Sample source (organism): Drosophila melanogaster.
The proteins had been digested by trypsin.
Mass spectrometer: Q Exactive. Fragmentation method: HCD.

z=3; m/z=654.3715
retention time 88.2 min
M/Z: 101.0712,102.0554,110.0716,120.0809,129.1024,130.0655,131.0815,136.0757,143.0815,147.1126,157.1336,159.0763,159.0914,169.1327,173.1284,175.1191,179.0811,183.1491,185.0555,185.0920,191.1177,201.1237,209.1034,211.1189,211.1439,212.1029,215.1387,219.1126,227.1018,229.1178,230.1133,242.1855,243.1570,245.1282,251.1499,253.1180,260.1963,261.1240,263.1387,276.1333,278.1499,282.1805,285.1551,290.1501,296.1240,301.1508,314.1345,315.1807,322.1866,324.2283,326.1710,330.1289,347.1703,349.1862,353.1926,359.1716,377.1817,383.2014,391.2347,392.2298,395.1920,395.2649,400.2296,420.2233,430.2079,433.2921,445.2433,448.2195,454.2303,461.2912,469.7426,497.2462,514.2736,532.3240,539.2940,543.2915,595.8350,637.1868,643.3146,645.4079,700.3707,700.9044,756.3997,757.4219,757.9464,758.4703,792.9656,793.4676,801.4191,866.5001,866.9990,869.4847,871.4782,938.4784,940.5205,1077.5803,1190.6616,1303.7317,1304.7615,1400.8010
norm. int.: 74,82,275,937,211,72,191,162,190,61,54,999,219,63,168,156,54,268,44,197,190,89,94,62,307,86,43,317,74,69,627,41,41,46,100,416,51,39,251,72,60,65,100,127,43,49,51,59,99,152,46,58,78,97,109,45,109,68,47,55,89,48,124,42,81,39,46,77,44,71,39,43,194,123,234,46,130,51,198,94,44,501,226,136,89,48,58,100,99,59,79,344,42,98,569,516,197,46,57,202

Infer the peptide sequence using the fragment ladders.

For precursor m/z 654.3715 and charge 3+: neutral mass 1960.093 Da.

The y series goes from the C-terminus, and its starting value is water plus a proton (19.018):
y1 175.1191: +156.1013 = R
y3 400.2296: +225.1105 = a gap that fits P + Q (order open)
y4 514.2736: +114.0440 = N
y5 643.3146: +129.0410 = E
y6 756.3997: +113.0851 = L/I
y7 869.4847: +113.0850 = L/I
y8 940.5205: +71.0358 = A
y9 1077.5803: +137.0598 = H
y10 1190.6616: +113.0813 = L/I
y12 1400.8010: +210.1394 = a gap that fits L/I + P (order open)
Last y ion to whole peptide (MH+): 560.30 = a gap of unknown composition

Reading the b ions from the N-terminus, with a proton (1.007) as the start:
b2 159.0763: +158.0690 = a gap that fits A + S, or G + T (order open)
b3 230.1133: +71.0370 = A
b4 377.1817: +147.0684 = F
b5 448.2195: +71.0378 = A

b 448.2195 plus y 1400.8010 differs from the neutral mass plus two protons by 113.09 = L/I

Result: {158.0690}AFAL{210.1394}LHALLEN{225.1105}R, incomplete where a mass is shown. Any L could be I.

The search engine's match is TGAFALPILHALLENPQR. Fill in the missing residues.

158.0690: TG, 158.069 by calculation
210.1394: PI, 210.137 by calculation
225.1105: PQ, 225.111 by calculation
Calculated mass 1960.089 Da; observed 1960.093 Da.

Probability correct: 99%
Peak labels:
b2 159.0763
imm(F) 120.0809
b3 230.1133
y8 940.5205
y9 1077.5803
y12++ 700.9044
y7 869.4847
int(AF) 219.1126
int(LP) 211.1439
imm(H) 110.0716
int(LP-CO) 183.1491
y9++ 539.2940
y6 756.3997
y12 1400.8010
y5 643.3146
y10 1190.6616
y4 514.2736
a2 131.0815
int(AF-CO) 191.1177
y1 175.1191
int(LPI) 324.2283
y10++ 595.8350
int(AFA) 290.1501
y3 400.2296
int(PILHA) 532.3240
b4 377.1817
int(LH) 251.1499
y14++ 13C 793.4676
int(LHA) 322.1866
a4 349.1862
int(PILHAL) 645.4079
int(HA) 209.1034
b3-H2O 212.1029
imm(E) 102.0554
b5-H2O 430.2079
y15++ 13C 866.9990
int(GAFA) 347.1703
b5 448.2195
imm(Q) 101.0712
int(GAF) 276.1333
y3-NH3 383.2014
int(ALP) 282.1805
y15++ 866.5001
y14++ 792.9656
int(ALPI) 395.2649
b6-H2O 543.2915
b4-H2O 359.1716
int(LENP) 454.2303
y4-NH3 497.2462
a5 420.2233